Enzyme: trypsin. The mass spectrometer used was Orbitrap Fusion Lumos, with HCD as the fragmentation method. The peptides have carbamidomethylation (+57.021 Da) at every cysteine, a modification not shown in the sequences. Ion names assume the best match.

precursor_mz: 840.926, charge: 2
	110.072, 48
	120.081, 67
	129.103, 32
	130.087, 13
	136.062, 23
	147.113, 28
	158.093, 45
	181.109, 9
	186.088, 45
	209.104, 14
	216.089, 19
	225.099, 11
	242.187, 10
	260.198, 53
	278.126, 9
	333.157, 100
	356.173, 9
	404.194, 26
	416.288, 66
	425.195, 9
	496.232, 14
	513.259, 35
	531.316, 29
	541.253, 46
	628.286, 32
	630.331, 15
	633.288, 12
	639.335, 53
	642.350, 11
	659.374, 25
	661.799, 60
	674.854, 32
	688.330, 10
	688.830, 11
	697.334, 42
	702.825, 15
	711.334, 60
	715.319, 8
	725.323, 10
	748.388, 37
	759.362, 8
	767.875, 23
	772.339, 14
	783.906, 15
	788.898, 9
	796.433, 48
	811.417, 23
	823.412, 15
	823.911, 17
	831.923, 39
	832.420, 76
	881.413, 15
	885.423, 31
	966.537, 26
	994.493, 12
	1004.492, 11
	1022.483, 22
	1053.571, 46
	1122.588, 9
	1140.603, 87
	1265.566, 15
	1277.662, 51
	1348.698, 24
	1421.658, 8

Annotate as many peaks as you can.
y1 +K = 147.11, y2 +L = 260.20, y4 +GV = 416.29, y5 +D = 531.32, y6 +Q = 659.37, y7 +H = 796.43, y9 +GI = 966.54, y10 +S = 1053.57, y11 +S = 1140.60, y12 +H = 1277.66, y12++ = 639.34, y13 +A = 1348.70, y13++ = 674.85, y14++ +F = 748.39, y15++ +A = 783.91, b2 +NA = 186.09, b3 +F = 333.16, b4 +A = 404.19, b5 +H = 541.25, b6 +S = 628.29, b7 +S = 715.32, b8 +G = 772.34, b9 +I = 885.42, b10 +H = 1022.48, b12 +QD = 1265.57, b12++ = 633.29, b13++ +G = 661.80, b14 +V = 1421.66, b14++ = 711.33, b15++ +L = 767.88, y1-H2O = 129.10, y1-NH3 = 130.09, y2-H2O = 242.19, y6-NH3 = 642.35, y11-H2O = 1122.59, y12-H2O++ = 630.33, b14-NH3++ = 702.83, b15-NH3++ = 759.36, a2 = 158.09, a5 = 513.26, a10 = 994.49, prec-H2O++ = 831.92, prec-NH3++ = 832.42, int. AH-CO = 181.11, int. AH = 209.10, int. HS = 225.10, int. FAH = 356.17, imm H = 110.07, imm F = 120.08

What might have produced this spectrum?
NAFAHSSGIHQDGVLK
Posterior probability: 99%